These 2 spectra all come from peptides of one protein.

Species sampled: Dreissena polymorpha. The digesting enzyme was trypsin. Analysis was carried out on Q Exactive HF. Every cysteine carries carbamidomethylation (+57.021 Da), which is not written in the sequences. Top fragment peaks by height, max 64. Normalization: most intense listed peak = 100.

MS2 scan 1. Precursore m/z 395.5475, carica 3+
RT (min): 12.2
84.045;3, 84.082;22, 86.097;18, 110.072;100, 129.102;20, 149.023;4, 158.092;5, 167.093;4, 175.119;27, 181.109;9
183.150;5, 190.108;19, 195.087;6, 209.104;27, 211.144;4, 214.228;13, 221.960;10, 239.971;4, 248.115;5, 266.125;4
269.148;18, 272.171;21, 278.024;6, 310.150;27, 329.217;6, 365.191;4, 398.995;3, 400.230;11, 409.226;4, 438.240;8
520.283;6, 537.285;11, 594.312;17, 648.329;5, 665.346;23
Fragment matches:
- 175.119: y1
- 272.171: y2
- 400.230: y3
- 537.285: y4
- 269.148: y4++
- 594.312: y5
- 665.346: y6
- 438.240: y8++
- 209.104: b2
- 310.150: b3
- 520.283: b5
- 158.092: y1-NH3
- 648.329: y6-NH3
- 181.109: a2
- 167.093: int. GH-CO
- 183.150: int. PL-CO
- 195.087: int. GH
- 211.144: int. PL
- 266.125: int. HQ
- 84.045: imm. Q-NH3
- 86.097: imm. L/I
- 110.072: imm. H
Candidate: HATPLAGHQPR (high, 99%)

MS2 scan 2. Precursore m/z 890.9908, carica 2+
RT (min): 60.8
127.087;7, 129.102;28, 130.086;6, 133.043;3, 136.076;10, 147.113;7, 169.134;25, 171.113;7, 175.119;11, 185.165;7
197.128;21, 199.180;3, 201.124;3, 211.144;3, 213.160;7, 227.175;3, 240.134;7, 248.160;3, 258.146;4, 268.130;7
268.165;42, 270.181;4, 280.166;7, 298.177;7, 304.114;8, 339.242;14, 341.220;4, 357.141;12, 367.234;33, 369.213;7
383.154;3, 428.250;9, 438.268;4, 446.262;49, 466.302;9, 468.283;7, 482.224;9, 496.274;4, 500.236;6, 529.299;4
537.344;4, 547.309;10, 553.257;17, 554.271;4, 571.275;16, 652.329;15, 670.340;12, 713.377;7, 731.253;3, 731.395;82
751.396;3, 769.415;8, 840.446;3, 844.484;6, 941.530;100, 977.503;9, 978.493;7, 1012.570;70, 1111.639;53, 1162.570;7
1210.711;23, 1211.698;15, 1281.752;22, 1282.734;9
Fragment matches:
- 147.113: y1
- 248.160: y2
- 446.262: y4
- 547.309: y5
- 731.395: y7
- 844.484: y8
- 941.530: y9
- 1012.570: y10
- 1111.639: y11
- 1210.711: y12
- 1281.752: y13
- 304.114: b3
- 500.236: b5
- 571.275: b6
- 670.340: b7
- 769.415: b8
- 840.446: b9
- 129.102: y1-H2O
- 130.086: y1-NH3
- 428.250: y4-H2O
- 529.299: y5-H2O
- 713.377: y7-H2O
- 383.154: b4-H2O
- 482.224: b5-H2O
- 553.257: b6-H2O
- 652.329: b7-H2O
- 751.396: b8-H2O
- 169.134: int. PV-CO
- 171.113: int. VA
- 197.128: int. PV
- 211.144: int. PL
- 268.165: int. PVA
- 270.181: int. VAV
- 280.166: int. TPV-H2O
- 298.177: int. TPV
- 341.220: int. AVVA
- 367.234: int. PVAV
- 369.213: int. TPVA
- 466.302: int. PVAVV
- 496.274: int. PLPST
- 537.344: int. PVAVVA
Candidate: SDTPVAVVAPLPSTPTTK (high, 99%)

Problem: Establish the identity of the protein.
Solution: FHA domain-containing protein (DPMN_065973, A0A9D3YWY0).